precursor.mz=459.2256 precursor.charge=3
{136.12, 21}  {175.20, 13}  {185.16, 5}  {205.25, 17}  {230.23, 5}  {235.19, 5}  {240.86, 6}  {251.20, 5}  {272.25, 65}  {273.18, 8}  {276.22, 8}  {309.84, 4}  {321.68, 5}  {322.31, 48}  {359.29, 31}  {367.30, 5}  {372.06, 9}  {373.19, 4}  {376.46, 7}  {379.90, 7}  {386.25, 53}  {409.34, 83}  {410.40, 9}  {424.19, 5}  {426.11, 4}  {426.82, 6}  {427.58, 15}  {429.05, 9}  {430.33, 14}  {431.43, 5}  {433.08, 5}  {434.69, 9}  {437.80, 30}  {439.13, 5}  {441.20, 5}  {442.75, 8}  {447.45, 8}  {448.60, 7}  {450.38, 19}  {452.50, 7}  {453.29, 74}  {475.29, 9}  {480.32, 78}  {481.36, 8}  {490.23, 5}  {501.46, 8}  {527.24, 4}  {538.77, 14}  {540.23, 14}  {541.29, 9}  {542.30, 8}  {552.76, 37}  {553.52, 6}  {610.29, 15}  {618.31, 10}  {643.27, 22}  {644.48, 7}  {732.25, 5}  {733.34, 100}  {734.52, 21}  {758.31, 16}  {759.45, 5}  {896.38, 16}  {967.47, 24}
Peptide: (tmt)-EVC(cam)DYAHPR
Posterior probability: 0.99
Molecular formula: C56[13C]4H91N16[15N]O18S
Calculated mass: 1374.6553 Da
Intensity explained: 67%
Species: Paratrimastix pyriformis
Order not fixed by the main ion series: V2-C3
Interpreted peaks: 733.34 b4+; 409.34 y3+; 480.32 y4+; 453.29 prec-H2O+++; 272.25 y2+; 322.31 y5++; 552.76 b7++; 359.29 b1+; 967.47 b6+; 643.27 y5+; 734.52 b4+ M+1; 136.12 imm. Y; 205.25 y3++; 758.31 y6+; 896.38 b5+; 430.33 a2+; 175.20 y1+; 618.31 b3+; 475.29 b6-H2O++; 410.40 y3+ M+1; 481.36 y4+ M+1; 379.90 y6++; 240.86 y4++; 759.45 y6+ M+1; 367.30 b4++

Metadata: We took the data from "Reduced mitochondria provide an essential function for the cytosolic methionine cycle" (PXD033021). The specimen is from Paratrimastix pyriformis. Recorded for this sample: material: cells; tmt channels: differential centrifugation subcellular fractions (LOPIT). The protease used was trypsin. Run on Orbitrap Fusion, fragmented with CID. Fragment tolerance: 0.5 m/z.